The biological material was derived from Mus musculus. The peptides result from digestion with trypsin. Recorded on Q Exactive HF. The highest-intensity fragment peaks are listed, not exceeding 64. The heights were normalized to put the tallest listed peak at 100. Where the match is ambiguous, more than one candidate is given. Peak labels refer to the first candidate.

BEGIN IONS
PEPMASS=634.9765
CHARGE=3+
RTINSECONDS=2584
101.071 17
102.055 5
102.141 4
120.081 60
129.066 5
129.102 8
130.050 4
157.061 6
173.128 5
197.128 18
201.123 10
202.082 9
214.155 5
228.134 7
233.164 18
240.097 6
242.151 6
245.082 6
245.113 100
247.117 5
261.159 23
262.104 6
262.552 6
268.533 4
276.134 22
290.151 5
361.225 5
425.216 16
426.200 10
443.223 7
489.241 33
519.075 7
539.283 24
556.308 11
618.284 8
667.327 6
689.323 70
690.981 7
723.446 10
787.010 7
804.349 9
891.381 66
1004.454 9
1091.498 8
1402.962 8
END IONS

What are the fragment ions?
a1 (101.071), imm E (102.055), y1-18 (130.050), int(IS-28) (173.128), int(IS) (201.123), int(SN) (202.082), a2 (214.155), int(NL) (228.134), b2 (242.151), b4-18 (425.216), b4-17 (426.200), b4 (443.223), y4 (489.241), b5-17 (539.283), b5 (556.308), y5 (618.284), y6 (689.323), y7 (804.349), y8 (891.381), y9 (1004.454), y10 (1091.498)

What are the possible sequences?
#1 QISNLQQSISDAEQRGE | confident

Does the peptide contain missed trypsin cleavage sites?
1 (after R15).

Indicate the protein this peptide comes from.
Keratin, type II cytoskeletal 1 (KRT1, P04264, Homo sapiens), residues 418 to 434.

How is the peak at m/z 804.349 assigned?
The peak at m/z 804.349 comes from y7, that is, the last 7 residues (DAEQRGE), charge 1+.

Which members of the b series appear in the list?
b2, b4 and b5.